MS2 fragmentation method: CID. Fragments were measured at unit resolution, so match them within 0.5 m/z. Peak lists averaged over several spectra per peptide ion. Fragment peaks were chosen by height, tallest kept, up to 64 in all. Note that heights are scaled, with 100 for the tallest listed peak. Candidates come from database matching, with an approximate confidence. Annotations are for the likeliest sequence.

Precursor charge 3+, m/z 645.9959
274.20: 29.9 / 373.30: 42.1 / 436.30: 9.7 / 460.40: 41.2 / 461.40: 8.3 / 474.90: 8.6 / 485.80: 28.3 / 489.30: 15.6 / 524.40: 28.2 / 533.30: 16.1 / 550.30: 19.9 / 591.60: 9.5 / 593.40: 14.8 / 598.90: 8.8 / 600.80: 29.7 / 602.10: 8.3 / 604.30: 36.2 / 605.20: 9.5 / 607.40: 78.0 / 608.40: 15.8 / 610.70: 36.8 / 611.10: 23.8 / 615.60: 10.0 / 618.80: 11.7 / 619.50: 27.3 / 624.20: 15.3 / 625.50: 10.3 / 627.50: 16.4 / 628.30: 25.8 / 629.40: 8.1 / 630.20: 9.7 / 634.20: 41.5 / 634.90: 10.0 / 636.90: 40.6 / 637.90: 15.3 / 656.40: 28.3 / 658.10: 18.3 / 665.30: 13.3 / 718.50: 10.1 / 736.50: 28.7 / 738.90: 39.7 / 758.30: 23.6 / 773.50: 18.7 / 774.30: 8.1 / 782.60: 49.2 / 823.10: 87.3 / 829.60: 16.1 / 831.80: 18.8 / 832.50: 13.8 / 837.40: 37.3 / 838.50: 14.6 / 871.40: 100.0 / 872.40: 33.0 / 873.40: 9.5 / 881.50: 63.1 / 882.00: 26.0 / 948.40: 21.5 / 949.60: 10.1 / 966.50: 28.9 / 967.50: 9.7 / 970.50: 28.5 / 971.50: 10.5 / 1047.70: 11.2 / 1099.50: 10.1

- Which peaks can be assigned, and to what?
  274.20 [y2+], 373.30 [y3+], 436.30 [b8++], 460.40 [y4+], 461.40 [y4+ 13C], 485.80 [b9++], 489.30 [b4+], 533.30 [y9++], 550.30 [b10++], 600.80 [b11++], 604.30 [b5+], 605.20 [b5+ 13C], 607.40 [y5+], 608.40 [y5+ 13C], 656.40 [b12-H2O++], 665.30 [b12++], 736.50 [y6+], 738.90 [b13++], 758.30 [b7+], 782.60 [b14++], 823.10 [b15-H2O++], 837.40 [y7+], 871.40 [b8+], 872.40 [b8+ 13C], 881.50 [b16++], 966.50 [y8+], 967.50 [y8+ 13C], 970.50 [b9+], 971.50 [b9+ 13C], 1099.50 [b10+]

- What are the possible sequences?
  - IM[+15.9949]EVDPGLVETEFSVVR | 99%

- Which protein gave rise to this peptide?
  NADP-dependent 3-hydroxy acid dehydrogenase (SPAC521.03, Q9P7B4), residues 183 to 199.

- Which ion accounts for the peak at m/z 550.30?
  m/z 550.30 is b10++: the first 10 residues (IMEVDPGLVE), charge 2+.

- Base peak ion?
  The signal at m/z 871.40 is annotated b8+: the first 8 residues (IMEVDPGL), charge 1+.